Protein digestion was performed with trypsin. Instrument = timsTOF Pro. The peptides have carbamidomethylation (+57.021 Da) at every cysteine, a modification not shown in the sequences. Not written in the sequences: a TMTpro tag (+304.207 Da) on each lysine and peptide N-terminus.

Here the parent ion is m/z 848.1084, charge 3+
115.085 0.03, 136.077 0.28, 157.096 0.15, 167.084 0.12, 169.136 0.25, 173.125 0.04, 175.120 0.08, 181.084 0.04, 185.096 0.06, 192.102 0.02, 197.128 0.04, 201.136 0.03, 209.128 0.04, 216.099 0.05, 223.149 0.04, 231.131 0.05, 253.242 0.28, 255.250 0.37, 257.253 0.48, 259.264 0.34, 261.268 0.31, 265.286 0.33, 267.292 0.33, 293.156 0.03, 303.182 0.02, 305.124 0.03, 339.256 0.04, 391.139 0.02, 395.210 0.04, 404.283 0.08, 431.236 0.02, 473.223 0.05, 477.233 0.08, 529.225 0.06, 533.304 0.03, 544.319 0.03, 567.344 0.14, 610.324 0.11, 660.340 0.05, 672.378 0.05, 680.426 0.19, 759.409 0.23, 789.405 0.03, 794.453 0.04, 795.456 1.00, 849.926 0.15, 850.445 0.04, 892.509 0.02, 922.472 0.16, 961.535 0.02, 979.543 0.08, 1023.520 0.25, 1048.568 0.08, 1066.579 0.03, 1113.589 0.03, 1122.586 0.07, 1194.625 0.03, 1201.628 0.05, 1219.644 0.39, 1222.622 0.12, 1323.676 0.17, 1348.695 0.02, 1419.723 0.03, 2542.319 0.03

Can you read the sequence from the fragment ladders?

Neutral mass 2541.303 Da (precursor m/z 848.1084, 3+).

y ladder, read from the C-terminal end, beginning with water plus a proton (19.018):
y1 175.120: +156.102 = R
y3 431.236: +256.116 = a mass that would fit Q + Q
y4 544.319: +113.083 = L/I
y5 672.378: +128.059 = Q
y6 759.409: +87.031 = S
y7 922.472: +163.063 = Y
y8 1023.520: +101.048 = T
y9 1122.586: +99.066 = V
y10 1219.644: +97.058 = P
y11 1348.695: +129.051 = E
From the final y ion to the whole peptide (MH+): 1193.62 = an open gap

The b series is read from the N-terminus and starts from a proton (1.007):
b1 404.283: +403.276 = V with the terminal +304.21
b2 567.344: +163.061 = Y
b3 680.426: +113.082 = L/I
b4 795.456: +115.030 = D
b5 892.509: +97.053 = P
b6 979.543: +87.034 = S
b7 1066.579: +87.036 = S
b8 1194.625: +128.046 = Q
b9 1323.676: +129.051 = E

These singly charged ions give only part of the sequence: VYLDPSSQEPVTYSQL<gap 256.116>R. Each L may be isoleucine.

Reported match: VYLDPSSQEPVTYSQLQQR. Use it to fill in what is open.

QQ accounts for the 256.116 gap (calc. 256.117).
Whole peptide: calculated 2541.304 Da, measured 2541.303.

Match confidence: 0.99
What each peak is: 136.077 Imm-Y, 175.120 y1, 197.128 PV internal, 216.099 SQ internal, 404.283 b1, 431.236 y3, 529.225 PSSQE internal, 544.319 y4, 567.344 b2, 610.324 y10^2+, 672.378 y5, 680.426 b3, 759.409 y6, 795.456 b4, 892.509 b5, 922.472 y7, 961.535 b6-H2O, 979.543 b6, 1023.520 y8, 1048.568 b7-H2O, 1066.579 b7, 1122.586 y9, 1194.625 b8, 1201.628 y10-H2O, 1219.644 y10, 1323.676 b9, 1348.695 y11, 2542.319 parent